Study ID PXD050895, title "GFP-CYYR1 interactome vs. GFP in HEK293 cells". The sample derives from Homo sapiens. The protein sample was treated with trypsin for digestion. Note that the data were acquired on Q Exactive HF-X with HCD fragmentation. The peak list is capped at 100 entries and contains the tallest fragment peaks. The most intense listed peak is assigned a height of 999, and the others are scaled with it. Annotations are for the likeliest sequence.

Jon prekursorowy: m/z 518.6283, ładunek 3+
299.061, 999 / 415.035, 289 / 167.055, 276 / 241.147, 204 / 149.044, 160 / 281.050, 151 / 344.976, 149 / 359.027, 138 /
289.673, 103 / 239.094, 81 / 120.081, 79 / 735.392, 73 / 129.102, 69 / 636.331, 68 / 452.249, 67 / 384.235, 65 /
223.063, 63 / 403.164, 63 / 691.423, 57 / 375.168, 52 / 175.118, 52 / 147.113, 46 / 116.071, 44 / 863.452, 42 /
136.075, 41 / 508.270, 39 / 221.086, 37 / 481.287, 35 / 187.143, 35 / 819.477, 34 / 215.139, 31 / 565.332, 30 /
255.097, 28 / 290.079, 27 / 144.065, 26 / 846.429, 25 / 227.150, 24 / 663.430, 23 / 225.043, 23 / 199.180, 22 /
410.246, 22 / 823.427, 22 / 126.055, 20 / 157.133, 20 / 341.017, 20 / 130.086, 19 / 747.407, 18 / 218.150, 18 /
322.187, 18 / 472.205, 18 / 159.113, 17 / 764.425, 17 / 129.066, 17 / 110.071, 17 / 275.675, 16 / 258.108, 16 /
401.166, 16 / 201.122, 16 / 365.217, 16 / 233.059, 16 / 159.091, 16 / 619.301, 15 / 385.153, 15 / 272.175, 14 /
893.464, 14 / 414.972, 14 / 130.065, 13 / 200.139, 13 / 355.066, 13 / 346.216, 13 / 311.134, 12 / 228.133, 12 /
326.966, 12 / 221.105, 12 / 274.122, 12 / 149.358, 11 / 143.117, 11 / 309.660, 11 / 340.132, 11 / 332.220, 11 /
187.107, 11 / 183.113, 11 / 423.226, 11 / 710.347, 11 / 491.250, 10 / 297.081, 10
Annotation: 175.118 y1, 322.187 y2, 508.270 y3, 735.392 y5, 863.452 y6, 384.235 b4, 481.287 b5, 241.147 b5^2, 289.673 b6^2, 691.423 b7, 346.216 b7^2, 819.477 b8, 410.246 b8^2, 619.301 y4-NH3, 846.429 y6-NH3, 120.081 b2-NH3^2, 663.430 a7, 159.091 imm(W)
Best hit: VRGAPPLQVQWFR [very high, 99%]
Mods: none; Monoisotopic mass: 1552.8627 Da; Mass error: +0.3 ppm; Intensity explained: 20%; Backbone bonds with an ion: 8 of 12; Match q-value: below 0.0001; Observed mass: 1552.863 Da; Stretches of unproven order: V1-A4, V9-Q10